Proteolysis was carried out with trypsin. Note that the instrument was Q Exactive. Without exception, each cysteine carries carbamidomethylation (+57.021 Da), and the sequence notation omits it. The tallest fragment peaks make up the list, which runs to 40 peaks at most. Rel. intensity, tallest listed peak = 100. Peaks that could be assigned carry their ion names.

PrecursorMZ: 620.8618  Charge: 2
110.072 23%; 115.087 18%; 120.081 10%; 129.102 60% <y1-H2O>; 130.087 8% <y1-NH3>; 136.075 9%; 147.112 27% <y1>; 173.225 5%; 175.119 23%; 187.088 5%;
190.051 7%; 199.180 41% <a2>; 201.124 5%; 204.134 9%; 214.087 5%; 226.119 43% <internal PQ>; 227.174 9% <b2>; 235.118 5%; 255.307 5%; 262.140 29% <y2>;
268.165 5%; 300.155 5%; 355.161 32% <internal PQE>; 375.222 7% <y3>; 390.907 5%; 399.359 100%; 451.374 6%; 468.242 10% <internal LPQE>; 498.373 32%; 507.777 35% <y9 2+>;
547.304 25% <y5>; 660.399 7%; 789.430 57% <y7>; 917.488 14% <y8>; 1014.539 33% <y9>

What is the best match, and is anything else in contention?
LLPQEIATIDK, 0.99

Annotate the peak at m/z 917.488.
You are looking at y8 at m/z 917.488, which corresponds to the last 8 residues (QEIATIDK), charge 1+.